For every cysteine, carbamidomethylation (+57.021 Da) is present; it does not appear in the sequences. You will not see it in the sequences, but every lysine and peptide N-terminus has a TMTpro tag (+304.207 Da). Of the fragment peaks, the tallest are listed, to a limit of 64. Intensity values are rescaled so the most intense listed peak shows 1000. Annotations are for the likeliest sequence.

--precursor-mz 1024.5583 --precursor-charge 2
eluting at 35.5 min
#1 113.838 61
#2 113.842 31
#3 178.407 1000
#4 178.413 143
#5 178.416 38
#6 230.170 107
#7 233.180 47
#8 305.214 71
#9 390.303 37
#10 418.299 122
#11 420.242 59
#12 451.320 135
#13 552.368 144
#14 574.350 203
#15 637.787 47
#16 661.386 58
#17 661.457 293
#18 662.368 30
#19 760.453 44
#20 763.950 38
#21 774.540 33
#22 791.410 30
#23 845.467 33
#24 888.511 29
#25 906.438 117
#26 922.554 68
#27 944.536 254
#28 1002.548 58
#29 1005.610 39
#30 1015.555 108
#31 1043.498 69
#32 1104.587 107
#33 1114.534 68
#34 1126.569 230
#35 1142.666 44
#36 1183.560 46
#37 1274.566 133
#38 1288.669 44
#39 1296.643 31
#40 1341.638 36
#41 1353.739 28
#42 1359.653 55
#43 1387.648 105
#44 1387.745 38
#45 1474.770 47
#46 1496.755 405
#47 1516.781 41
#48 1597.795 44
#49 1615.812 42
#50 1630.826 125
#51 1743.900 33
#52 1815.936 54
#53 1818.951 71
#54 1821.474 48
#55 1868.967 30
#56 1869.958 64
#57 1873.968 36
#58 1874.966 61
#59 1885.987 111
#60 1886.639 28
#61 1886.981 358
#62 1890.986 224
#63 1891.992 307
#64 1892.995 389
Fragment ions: 451.320 -> y1+ +K, 661.457 -> y3+ +PI, 774.540 -> y4+ +I, 1005.610 -> y6+ +AC, 1142.666 -> y7+ +H, 420.242 -> b1+ +D, 662.368 -> b3+ +LE, 791.410 -> b4+ +E, 906.438 -> b5+ +D, 1043.498 -> b6+ +H, 1114.534 -> b7+ +A, 1274.566 -> b8+ +C, 637.787 -> b8++, 1387.648 -> b9+ +I, 1597.795 -> b11+ +PI, 1359.653 -> a9+, 1015.555 -> parent-H2O++, 305.214 -> tag ion
Candidates:
#1 DLEEDHACIPIK (confidence 0.90)
Chemical formula: C77[13C]14H148N18[15N]4O28S; Calculated monoisotopic mass: 2047.0905 Da; Bond coverage: 9 of 11; Protein: Elongation factor 2 (EEF2, P13639); Neutral mass: 2047.102 Da; Residues whose order the peaks leave open: L2-E3, P10-I11

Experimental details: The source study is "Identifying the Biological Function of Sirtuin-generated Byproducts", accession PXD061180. Taxon: Homo sapiens. Recorded for this sample: strain: HCT116; material: cell lysate; extract: soluble fraction after 48-58 °C heat gradient; multiplexed treatments: water control, O-acetyl-ADP-ribose, ADP-ribose, nicotinamide, NAD, AMP (1 mM each). The protease here was trypsin. The instrument was Orbitrap Fusion Lumos, and the fragmentation method was HCD.